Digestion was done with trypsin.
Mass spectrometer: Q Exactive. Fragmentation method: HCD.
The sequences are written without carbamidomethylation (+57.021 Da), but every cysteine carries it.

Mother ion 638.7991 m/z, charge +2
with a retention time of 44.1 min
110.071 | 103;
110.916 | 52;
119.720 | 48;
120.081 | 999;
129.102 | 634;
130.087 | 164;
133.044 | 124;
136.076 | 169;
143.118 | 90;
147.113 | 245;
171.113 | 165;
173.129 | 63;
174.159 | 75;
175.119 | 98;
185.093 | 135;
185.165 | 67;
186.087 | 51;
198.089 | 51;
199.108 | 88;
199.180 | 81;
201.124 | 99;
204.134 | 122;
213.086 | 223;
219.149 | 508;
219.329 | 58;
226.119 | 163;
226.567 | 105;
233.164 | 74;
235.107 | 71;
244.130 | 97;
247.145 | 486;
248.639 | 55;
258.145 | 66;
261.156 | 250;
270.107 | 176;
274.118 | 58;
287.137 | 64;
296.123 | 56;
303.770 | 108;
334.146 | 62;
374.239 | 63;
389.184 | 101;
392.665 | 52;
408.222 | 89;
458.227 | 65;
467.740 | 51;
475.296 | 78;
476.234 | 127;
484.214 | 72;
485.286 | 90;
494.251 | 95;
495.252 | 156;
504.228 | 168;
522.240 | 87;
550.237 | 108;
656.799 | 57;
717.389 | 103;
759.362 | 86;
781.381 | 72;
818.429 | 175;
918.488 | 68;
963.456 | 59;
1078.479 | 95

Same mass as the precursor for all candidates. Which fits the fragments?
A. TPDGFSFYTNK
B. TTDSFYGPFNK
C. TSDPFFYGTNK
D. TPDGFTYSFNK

Result: D, TPDGFTYSFNK. The counts of b and y ions that match are 6 for A, 3 for B, 2 for C and 8 for D.

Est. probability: 99%
What each peak is: imm. F (120.08) | y1-H2O (129.10) | y2 (261.16) | y1 (147.11) | int. PDG (270.11) | imm. Y (136.08) | a2 (171.11) | y1-NH3 (130.09) | y4 (495.25) | y2-NH3 (244.13) | y9 (1078.48) | y3 (408.22) | b2 (199.11) | y6 (759.36) | y8 (963.46) | b3-H2O (296.12)